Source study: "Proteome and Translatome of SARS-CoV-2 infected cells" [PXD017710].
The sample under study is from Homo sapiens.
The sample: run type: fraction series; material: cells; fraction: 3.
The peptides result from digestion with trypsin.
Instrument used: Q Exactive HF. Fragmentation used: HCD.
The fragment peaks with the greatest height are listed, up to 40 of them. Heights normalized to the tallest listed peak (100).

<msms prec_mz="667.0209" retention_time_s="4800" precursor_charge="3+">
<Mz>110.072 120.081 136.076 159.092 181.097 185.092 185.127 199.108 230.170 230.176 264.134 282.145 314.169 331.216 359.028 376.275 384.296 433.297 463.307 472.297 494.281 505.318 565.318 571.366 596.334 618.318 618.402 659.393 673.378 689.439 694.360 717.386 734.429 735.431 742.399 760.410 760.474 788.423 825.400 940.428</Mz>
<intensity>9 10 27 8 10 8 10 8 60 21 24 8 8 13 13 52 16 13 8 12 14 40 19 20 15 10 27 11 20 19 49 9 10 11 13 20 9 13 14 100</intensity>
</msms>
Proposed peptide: [TMT6plex]-TYAEMDPTTAALEK[TMT6plex]
Confidence: very high, 99%
Next best: none found
PTMs: a TMT 6/10/11-plex tag on the N-terminus and a TMT 6/10/11-plex tag on K14 | Chemical formula: C82[13C]8H145N17[15N]2O29S | Monoisotopic mass: 1998.0385 Da | Bond coverage: 11 of 13 | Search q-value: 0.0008 | Organism: Homo sapiens | Precursor neutral mass: 1998.041 Da | Order not fixed by the main ion series: P7-T9
Fragment matches:
940.43: b6
230.17: cleaved tag
376.28: y1
694.36: b4
505.32: y2
618.40: y3
136.08: imm Y
565.32: b3
689.44: y4
825.40: b5
494.28: b2
331.22: b1
181.10: int PT-H2O
185.13: int AL
760.47: y5
314.17: int ALE
199.11: int PT